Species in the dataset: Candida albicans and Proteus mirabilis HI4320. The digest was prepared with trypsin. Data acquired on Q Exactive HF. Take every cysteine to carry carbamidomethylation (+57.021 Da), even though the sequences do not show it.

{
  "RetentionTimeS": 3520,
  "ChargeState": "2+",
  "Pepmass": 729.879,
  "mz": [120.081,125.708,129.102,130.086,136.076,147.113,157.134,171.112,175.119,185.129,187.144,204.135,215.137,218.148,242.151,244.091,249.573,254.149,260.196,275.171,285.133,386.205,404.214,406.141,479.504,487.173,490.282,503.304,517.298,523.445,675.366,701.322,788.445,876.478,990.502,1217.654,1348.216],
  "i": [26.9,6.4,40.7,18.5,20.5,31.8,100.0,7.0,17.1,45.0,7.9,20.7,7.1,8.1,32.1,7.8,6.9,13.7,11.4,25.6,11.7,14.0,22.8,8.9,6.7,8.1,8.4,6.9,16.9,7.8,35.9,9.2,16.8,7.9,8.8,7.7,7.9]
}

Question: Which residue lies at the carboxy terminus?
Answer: K (lysine).

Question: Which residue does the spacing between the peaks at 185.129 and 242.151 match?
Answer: Measured gap 57.022 versus residue mass 57.021: a match to glycine (G).

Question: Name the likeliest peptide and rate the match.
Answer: AIGADNELGTIEAGK
Est. probability: 0.99

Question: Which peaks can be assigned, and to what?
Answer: y1 = 147.113; y2 = 204.135; y3 = 275.171; y4 = 404.214; y5 = 517.298; y7 = 675.366; y8 = 788.445; b2 = 185.129; b3 = 242.151; y1-18 = 129.102; y1-17 = 130.086; y4-18 = 386.205; a2 = 157.134; int(IG) = 171.112; int(TI-28) = 187.144; int(TI) = 215.137; int(NE) = 244.091

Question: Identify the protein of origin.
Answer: N-acetylglucosamine-6-phosphate deacetylase (nagA, B4ESI9, Proteus mirabilis), residues 347 to 361.

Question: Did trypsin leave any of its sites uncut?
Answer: No, none.